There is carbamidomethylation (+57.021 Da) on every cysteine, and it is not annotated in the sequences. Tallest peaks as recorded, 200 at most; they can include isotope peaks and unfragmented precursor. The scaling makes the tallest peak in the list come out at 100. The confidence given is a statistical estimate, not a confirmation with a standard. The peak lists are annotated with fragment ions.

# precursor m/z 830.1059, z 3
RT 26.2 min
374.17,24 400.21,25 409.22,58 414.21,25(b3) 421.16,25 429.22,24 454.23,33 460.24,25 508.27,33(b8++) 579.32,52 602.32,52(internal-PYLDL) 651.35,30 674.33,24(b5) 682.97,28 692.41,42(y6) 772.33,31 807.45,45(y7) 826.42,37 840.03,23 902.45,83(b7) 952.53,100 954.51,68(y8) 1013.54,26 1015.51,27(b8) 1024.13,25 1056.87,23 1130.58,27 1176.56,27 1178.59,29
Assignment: YIHPYLDLNIEYFDLGLPHR [good, 90%]
Calculated monoisotopic mass: 2487.2587 Da | Precursor error: +14.9 ppm | Intensity explained: 37% | Cleavages seen: 7 of 19 | Measured neutral mass: 2487.296 Da | Stretches of unproven order: Y1-H3, P4-Y5, L6-D7, N9-Y12, L15-R20

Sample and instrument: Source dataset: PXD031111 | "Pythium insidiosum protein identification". Species: Pythium sp. PV So7. Conditions of this sample: strain: Pi-S; material: cell-free culture filtrate; medium: Sabouraud dextrose broth; time: 7 days; treatment: 37 °C (body temperature). Digest: trypsin. Spectra from Bruker Daltonics micrOTOF series.